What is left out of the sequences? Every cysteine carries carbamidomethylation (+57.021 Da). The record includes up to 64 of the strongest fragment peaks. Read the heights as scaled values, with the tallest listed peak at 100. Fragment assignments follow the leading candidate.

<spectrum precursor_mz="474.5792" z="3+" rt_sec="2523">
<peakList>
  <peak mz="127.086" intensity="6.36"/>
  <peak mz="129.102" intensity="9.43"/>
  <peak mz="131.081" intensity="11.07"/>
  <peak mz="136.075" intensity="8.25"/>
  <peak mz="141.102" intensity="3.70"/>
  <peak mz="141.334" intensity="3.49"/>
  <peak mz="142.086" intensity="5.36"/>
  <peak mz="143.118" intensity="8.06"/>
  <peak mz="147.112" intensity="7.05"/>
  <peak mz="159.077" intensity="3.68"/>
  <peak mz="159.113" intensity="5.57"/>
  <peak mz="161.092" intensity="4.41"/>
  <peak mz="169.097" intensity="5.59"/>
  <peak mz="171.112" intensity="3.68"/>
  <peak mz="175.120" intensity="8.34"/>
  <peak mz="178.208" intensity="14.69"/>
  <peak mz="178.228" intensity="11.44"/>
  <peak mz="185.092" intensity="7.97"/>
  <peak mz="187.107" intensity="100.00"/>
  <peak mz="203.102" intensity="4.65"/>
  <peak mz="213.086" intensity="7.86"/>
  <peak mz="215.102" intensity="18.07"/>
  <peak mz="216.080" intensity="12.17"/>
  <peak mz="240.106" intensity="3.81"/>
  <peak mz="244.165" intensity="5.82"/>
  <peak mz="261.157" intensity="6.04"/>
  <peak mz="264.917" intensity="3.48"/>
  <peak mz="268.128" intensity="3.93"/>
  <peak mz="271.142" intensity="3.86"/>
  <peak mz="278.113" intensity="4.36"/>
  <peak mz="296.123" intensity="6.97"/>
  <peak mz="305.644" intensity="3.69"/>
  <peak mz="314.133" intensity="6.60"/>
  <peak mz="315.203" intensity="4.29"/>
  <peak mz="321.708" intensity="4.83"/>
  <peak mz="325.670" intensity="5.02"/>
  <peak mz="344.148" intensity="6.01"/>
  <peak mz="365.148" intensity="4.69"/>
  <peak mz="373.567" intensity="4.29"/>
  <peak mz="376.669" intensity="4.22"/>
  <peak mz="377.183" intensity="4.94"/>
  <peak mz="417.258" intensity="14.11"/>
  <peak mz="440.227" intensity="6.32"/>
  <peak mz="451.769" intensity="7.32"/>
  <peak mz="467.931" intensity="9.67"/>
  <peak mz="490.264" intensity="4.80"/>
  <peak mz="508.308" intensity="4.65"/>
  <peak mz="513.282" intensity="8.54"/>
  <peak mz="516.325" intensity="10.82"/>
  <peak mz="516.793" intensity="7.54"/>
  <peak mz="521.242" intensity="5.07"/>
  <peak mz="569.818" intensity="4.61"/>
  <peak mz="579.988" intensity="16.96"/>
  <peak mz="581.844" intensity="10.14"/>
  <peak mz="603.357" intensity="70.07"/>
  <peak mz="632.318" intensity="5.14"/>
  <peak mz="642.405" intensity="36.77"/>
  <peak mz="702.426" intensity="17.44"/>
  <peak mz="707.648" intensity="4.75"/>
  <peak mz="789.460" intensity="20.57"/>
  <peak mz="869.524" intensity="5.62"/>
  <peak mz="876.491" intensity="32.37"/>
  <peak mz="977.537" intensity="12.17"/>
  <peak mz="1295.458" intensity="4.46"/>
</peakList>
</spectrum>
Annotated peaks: [(175.120, "y(1)"), (417.258, "y(2)"), (516.325, "y(3)"), (603.357, "y(4)"), (702.426, "y(5)"), (789.460, "y(6)"), (876.491, "y(7)"), (977.537, "y(8)"), (215.102, "b(2)"), (344.148, "b(3)"), (187.107, "a(2)"), (185.092, "internal TT-H2O"), (203.102, "internal TT")]
Possible identities:
1. DVETTSSVSVK(gg)R: 99%
Modified residues: a diglycine remnant of ubiquitin on K11
Calculated mass: 1420.7158 Da
Mass error: -0.0 ppm
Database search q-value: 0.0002
Measured neutral mass: 1420.716 Da

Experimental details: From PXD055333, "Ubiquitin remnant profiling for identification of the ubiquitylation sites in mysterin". Taxonomy: Homo sapiens. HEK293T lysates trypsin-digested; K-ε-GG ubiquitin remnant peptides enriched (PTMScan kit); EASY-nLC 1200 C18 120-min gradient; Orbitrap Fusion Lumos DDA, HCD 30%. Conditions of this sample: strain: HEK293T; material: cells; genotype: mysterin wild type overexpression; extract: K-ε-GG ubiquitin remnant peptide enrichment. The protein sample was treated with trypsin for digestion. Recorded with HCD fragmentation (instrument: Orbitrap Fusion Lumos).